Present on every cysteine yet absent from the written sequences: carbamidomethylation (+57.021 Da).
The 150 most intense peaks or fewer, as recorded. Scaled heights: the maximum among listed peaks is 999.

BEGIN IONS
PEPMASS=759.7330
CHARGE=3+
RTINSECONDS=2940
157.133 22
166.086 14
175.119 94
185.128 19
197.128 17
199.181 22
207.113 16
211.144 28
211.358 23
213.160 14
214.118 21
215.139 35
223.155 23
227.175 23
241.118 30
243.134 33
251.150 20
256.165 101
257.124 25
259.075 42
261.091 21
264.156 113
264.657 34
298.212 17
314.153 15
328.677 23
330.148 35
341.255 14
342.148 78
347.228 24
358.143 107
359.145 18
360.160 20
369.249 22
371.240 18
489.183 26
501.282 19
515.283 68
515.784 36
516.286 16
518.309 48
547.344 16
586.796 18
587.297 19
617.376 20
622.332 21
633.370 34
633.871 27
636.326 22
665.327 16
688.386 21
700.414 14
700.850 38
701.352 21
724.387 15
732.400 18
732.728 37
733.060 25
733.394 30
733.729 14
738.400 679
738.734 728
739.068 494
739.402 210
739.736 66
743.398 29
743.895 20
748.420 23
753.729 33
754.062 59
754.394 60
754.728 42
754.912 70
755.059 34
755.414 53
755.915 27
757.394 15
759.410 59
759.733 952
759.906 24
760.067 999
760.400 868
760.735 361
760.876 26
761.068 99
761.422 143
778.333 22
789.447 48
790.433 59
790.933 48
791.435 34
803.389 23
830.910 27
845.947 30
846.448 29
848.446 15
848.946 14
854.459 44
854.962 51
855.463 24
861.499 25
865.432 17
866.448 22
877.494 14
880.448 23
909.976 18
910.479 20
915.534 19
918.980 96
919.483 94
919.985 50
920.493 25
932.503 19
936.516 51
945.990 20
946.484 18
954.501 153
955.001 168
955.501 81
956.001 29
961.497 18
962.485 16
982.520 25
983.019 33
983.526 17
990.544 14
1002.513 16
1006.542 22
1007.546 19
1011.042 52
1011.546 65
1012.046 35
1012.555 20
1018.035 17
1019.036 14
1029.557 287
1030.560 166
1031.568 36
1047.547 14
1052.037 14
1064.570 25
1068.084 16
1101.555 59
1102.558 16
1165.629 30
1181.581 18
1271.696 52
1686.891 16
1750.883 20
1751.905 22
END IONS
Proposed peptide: RVRDEMGLTNVEIM[Oxidation]VPFVR
P(correct): 99%
PTMs: oxidation on M14 | Formula: C98H165N29O29S2 | Theoretical neutral mass: 2276.1769 Da | Precursor mass error: +0.1 ppm | Matched intensity: 58% | Bonds covered: 10 of 18 | Precursor neutral mass: 2276.177 Da | Order not fixed by the main ion series: R1-D4, M6-N10, P16-F17
Interpreted peaks:
ion	m/z
y1	175.119
b4(2+)	264.156
b4(2+) isotope	264.657
b5(2+)	328.677
y4-17	501.282
y4	518.309
b10(2+)	586.796
b10(2+) isotope	587.297
y5	617.376
b11(2+)	636.326
y6-64	700.414
b12(2+)	700.850
b12(2+) isotope	701.352
prec-64(3+)	738.400
prec-64(3+) isotope	738.734
prec-64(3+) 2nd isotope	739.068
prec-64(3+) 3rd isotope	739.402
prec-18(3+)	753.729
prec-17(3+)	754.062
prec-17(3+) isotope	754.394
prec-17(3+) 2nd isotope	754.728
prec-17(3+) 3rd isotope	755.059
b13(2+)	757.394
prec(3+)	759.733
prec(3+) isotope	760.067
prec(3+) 2nd isotope	760.400
prec(3+) 3rd isotope	760.735
b14(2+)	830.910
y7	877.494
b15(2+)	880.448
b17(2+)	1002.513
y8	1006.542
y8 isotope	1007.546
b18(2+)	1052.037
y15-64	1686.891
y15	1750.883

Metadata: Material from Cupriavidus necator H16 was analysed. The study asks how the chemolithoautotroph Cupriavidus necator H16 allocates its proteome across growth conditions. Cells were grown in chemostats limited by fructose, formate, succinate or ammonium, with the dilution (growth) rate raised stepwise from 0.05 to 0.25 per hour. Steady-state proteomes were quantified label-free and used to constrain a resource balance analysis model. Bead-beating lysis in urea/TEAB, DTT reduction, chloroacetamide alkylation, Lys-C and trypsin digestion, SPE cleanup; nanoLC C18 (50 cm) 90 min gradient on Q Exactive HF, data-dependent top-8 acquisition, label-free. Recorded for this sample: strain: H16 (DSM 428); genome: GCA_000009285.2; material: whole cells; setting: chemostat steady state; medium: minimal medium, ammonium limitation (fructose carbon source); dilution rate: 0.20 per hour. The protease here was trypsin. Peptides were fragmented with HCD and the spectra were recorded on Q Exactive HF.